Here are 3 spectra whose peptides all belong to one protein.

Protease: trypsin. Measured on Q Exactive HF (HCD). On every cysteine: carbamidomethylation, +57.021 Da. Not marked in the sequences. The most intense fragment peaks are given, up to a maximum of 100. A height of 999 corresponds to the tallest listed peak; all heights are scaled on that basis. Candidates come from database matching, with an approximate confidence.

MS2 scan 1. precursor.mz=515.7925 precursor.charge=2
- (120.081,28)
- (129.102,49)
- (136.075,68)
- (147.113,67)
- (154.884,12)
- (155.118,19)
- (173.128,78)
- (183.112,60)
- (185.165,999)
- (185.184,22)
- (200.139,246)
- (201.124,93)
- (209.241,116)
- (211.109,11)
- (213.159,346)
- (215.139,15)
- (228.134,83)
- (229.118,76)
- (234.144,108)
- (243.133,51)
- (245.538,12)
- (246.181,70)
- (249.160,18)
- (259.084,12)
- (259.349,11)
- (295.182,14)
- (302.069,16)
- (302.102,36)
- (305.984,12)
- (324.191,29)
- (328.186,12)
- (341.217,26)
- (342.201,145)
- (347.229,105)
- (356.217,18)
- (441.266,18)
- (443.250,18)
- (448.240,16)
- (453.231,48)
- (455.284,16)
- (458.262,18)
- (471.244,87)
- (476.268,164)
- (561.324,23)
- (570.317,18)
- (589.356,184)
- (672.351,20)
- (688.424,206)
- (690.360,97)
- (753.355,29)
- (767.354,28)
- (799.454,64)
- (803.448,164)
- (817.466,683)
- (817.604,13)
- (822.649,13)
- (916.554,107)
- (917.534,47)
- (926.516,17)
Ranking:
1) NLLEISDVK 99%
Ion assignments: y1 147.113; y2 246.181; y4 448.240; y5 561.324; y6 690.360; y7 803.448; b2 228.134; b3 341.217; y1-18 129.102; y6-18 672.351; b2-17 211.109; b3-17 324.191; b4-17 453.231; a2 200.139

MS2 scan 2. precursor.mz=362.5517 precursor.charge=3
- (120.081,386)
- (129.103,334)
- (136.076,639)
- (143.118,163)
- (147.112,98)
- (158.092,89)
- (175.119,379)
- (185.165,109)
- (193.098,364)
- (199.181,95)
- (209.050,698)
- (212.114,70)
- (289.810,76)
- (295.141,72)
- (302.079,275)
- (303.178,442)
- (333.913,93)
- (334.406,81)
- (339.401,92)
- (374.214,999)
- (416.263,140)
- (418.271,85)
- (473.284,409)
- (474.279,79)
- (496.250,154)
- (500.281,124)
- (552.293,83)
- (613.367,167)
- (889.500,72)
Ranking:
1) KTAAQIVAGAR 99%
Ion assignments: y1 175.119; y3 303.178; y4 374.214; y5 473.284; b5 500.281; b6 613.367; y1-17 158.092

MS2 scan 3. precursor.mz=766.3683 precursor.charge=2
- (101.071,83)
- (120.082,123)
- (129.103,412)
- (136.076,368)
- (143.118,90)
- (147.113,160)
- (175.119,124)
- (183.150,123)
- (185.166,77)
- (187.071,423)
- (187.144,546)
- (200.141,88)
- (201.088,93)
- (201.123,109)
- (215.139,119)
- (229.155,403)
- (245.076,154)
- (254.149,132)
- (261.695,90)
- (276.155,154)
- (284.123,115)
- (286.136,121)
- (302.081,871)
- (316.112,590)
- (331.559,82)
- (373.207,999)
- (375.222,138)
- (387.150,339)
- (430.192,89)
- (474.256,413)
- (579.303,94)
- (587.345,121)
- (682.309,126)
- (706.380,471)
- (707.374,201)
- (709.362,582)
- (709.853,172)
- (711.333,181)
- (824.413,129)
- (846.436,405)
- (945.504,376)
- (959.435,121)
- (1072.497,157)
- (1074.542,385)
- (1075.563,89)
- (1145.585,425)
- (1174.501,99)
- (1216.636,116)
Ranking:
1) ADEAAEVMQLTPEK 99%
Ion assignments: y1 147.113; y2 276.155; y3 373.207; y4 474.256; y5 587.345; y7 846.436; y8 945.504; y9 1074.542; y10 1145.585; b2 187.071; b3 316.112; b4 387.150; y1-18 129.103; internal-LT-28 187.144; internal-EA 201.088; internal-LT 215.139; internal-DE 245.076; imm Q 101.071

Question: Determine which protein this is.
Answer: acetyl-CoA carboxytransferase (BSQ49_03640, A0A3Q8C942, Liquorilactobacillus hordei).

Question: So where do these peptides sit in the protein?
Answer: KTAAQIVAGAR (9-19), NLLEISDVK (135-143), ADEAAEVMQLTPEK (195-208).

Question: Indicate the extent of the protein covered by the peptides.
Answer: 34 of 262 amino acid residues (13%).